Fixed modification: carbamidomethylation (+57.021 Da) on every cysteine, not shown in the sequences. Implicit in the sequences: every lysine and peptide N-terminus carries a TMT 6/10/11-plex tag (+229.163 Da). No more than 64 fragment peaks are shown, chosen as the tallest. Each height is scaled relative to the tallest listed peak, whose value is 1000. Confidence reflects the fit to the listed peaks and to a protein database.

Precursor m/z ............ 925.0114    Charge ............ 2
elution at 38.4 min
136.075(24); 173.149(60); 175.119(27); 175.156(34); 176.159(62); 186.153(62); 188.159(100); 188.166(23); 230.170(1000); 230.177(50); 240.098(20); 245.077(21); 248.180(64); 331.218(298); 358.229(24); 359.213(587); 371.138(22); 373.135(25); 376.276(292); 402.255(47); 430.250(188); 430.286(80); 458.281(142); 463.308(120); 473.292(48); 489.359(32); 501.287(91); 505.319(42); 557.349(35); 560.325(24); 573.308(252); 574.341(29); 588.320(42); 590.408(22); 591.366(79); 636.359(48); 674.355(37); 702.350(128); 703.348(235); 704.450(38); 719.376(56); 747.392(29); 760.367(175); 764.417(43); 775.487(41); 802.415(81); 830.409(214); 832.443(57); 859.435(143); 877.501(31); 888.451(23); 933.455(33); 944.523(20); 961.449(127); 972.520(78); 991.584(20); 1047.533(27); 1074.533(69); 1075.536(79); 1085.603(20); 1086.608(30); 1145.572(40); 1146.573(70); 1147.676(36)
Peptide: EVDEQMLAIQSK
P(correct): 99%
Lower-ranked matches: none
Cleavages seen: 11 of 11; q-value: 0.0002; Observed mass: 1848.008 Da
Identified fragments: tag ion at 230.17 | internal DE at 245.08 | a1 at 331.22 | b1 at 359.21 | internal DEQ at 373.14 | y1 at 376.28 | a2 at 430.29 | b2 at 458.28 | y2 at 463.31 | b3 at 573.31 | y8^2 at 574.34 | y3 at 591.37 | a4 at 674.36 | b4 at 702.35 | y4 at 704.45 | y5 at 775.49 | a5 at 802.42 | b5 at 830.41 | a6 at 933.46 | b6 at 961.45 | b7 at 1074.53 | b7 M+1 at 1075.54 | b8 at 1145.57 | y8 at 1147.68

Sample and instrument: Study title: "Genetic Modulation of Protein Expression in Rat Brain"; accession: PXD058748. The analysed material came from Rattus norvegicus. Sample details: material: whole brain. The proteins were cleaved with trypsin. Spectra were acquired by HCD fragmentation; the instrument was Orbitrap Fusion.